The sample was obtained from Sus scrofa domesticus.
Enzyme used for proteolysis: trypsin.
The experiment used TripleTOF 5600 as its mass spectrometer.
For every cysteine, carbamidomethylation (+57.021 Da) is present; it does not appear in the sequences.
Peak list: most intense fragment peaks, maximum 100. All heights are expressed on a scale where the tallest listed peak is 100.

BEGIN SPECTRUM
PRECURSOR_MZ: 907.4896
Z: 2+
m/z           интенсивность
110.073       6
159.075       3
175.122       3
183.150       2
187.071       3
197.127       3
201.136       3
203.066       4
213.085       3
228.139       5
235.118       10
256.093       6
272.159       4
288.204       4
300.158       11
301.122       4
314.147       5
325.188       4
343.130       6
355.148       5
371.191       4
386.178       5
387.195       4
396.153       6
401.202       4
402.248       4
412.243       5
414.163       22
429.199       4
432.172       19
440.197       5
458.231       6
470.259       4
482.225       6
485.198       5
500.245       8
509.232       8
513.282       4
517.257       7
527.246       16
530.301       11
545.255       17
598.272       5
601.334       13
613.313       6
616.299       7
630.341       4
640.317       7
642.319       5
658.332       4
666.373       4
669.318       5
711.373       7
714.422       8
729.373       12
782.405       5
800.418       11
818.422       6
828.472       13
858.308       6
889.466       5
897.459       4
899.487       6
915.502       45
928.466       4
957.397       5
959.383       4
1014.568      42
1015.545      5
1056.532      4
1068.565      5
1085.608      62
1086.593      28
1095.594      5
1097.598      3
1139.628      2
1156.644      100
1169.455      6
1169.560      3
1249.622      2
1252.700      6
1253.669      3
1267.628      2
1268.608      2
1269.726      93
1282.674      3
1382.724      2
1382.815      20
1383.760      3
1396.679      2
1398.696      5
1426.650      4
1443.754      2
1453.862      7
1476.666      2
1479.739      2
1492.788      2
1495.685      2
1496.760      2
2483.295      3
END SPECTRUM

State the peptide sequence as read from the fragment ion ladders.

In neutral form, the 2+ precursor at m/z 907.4896 has a mass of 1812.965 Da.

y series, read from the C-terminus, beginning at water plus a proton (19.018):
y1 175.122: +156.104 = R
y2 288.204: +113.082 = L/I
y3 402.248: +114.044 = N
y4 530.301: +128.053 = Q
y5 601.334: +71.033 = A
y6 714.422: +113.088 = L/I
y7 828.472: +114.050 = N
y8 915.502: +87.030 = S
y9 1014.568: +99.066 = V
y10 1085.608: +71.040 = A
y11 1156.644: +71.036 = A
y12 1269.726: +113.082 = L/I
y13 1382.815: +113.089 = L/I
y14 1453.862: +71.047 = A
Mass difference, last y ion to MH+: 360.11 = residues left unassigned

b ladder, starting at 1.007 for a proton, read from the N-terminus:
b2 203.066: +202.059 = a gap that fits A + M, or D + S (order open)
b(n) 432.172: +229.106 = a gap that fits Q + T (order open)
b(n) 545.255: +113.083 = L/I
b(n) 658.332: +113.077 = L/I
b(n) 729.373: +71.041 = A
b(n) 800.418: +71.045 = A
b(n) 899.487: +99.069 = V

b 203.066 plus y 1453.862 differs from the neutral mass plus two protons by 158.05 = a gap that fits A + S, or G + T (order open)

These singly charged ions give only part of the sequence: {202.059}{158.05}ALLAAVSNLAQNLR. I and L are not distinguished.

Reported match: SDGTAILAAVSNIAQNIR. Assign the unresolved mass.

Gap 202.059 -> SD (202.059)
Gap 158.05 -> GT (158.069)
Peptide mass: 1812.969 Da (calculated).

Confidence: almost certain
Annotated peaks:
  175.122 y1
  288.204 y2
  402.248 y3
  530.301 y4
  601.334 y5
  714.422 y6
  828.472 y7
  915.502 y8
  1014.568 y9
  1085.608 y10
  1156.644 y11
  1269.726 y12
  1382.815 y13
  1453.862 y14
  203.066 b2
  432.172 b5
  545.255 b6
  658.332 b7
  729.373 b8
  800.418 b9
  899.487 b10
  513.282 y4-NH3
  1068.565 y10-NH3
  1139.628 y11-NH3
  1252.700 y12-NH3
  343.130 b4-H2O
  414.163 b5-H2O
  527.246 b6-H2O
  711.373 b8-H2O
  782.405 b9-H2O
  1267.628 b14-NH3
  630.341 a7
  159.075 int. GT
  314.147 int. AQN